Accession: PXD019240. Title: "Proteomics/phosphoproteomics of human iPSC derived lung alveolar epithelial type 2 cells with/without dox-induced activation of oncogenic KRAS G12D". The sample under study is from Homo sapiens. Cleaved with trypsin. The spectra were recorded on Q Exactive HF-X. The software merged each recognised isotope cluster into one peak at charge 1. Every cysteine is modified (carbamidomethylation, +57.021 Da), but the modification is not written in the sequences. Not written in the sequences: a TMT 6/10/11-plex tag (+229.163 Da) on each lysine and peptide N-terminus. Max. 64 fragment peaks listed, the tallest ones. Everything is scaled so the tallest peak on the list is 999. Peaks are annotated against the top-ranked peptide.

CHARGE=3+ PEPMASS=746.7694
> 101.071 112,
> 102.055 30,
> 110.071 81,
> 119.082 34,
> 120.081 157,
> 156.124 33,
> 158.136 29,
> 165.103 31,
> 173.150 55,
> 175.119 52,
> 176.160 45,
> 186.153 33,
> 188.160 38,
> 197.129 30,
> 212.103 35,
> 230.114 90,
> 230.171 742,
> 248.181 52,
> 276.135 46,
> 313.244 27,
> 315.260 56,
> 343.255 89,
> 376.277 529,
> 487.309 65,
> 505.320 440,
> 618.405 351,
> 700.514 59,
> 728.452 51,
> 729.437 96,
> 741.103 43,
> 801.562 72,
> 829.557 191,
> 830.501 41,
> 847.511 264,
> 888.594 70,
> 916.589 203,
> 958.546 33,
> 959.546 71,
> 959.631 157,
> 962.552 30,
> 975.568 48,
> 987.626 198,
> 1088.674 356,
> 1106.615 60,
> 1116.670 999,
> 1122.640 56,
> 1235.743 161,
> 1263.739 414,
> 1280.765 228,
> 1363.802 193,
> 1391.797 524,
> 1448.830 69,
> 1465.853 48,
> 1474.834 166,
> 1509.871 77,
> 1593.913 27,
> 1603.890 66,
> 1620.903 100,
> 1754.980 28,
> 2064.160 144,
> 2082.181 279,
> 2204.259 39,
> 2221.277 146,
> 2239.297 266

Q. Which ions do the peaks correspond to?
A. 1116.670 (b6+); 230.171 (cleaved tag); 376.277 (y1+); 1391.797 (b8+); 505.320 (y2+); 1263.739 (b7+); 1088.674 (a6+); 618.405 (y3+); 847.511 (y5+); 916.589 (b4+); 987.626 (b5+); 1363.802 (a8+); 829.557 (b3+); 1474.834 (b9-H2O+); 1235.743 (a7+); 959.631 (a5+); 120.081 (imm. F); 101.071 (imm. Q); 1620.903 (b10+); 729.437 (y4-NH3+); 230.114 (QT internal); 343.255 (b1+); 801.562 (a3+); 888.594 (a4+); 1603.890 (b10-NH3+); 487.309 (y2-H2O+); 700.514 (b2+); 1122.640 (y7+); 315.260 (a1+); 728.452 (y4-H2O+); 975.568 (y6+); 276.135 (FQ internal); 741.103 (p-NH3+++); 212.103 (QT-H2O internal); 958.546 (y6-NH3+); 102.055 (imm. E)

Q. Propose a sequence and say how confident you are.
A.
* LKESAEFQTQLEK	0.99

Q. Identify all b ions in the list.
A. b1, b2, b3, b4, b5, b6, b7, b8 and b10.

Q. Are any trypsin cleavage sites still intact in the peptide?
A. 1, located after K2.